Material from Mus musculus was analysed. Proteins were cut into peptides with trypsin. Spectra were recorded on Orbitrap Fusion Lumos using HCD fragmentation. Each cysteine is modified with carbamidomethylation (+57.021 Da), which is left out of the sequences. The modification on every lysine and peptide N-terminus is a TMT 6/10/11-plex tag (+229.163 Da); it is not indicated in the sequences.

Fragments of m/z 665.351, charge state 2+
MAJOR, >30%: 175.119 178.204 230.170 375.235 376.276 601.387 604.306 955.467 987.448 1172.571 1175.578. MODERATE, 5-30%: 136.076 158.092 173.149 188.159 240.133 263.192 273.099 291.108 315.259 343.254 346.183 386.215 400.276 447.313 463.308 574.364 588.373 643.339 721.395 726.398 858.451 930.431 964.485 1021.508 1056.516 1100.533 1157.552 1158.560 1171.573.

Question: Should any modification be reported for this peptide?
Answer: No modifications to list.

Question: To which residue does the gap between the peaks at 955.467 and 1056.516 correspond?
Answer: Spacing 101.049 -> threonine (T), residue mass 101.048.

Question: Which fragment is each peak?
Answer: y1 at 175.12, y3 at 375.24, y5 at 604.31, y8 at 930.43, y9 at 987.45, b1 at 343.25, b2 at 400.28, b5 at 726.40, b7 at 955.47, b8 at 1056.52, y1-NH3 at 158.09, a1 at 315.26, cleaved tag at 230.17

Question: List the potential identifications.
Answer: LGPNDNDTVR 0.99

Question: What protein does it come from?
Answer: E3 ubiquitin-protein ligase SMURF2 (Smurf2, A2A5Z6), residues 120 to 129.

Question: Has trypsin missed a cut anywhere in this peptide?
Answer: No missed cleavages.

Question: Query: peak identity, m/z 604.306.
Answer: Ion: y5. m/z: 604.306. Corresponds to the last 5 residues (NDTVR), charge 1+.

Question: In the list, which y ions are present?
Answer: y1, y3, y5, y8 and y9.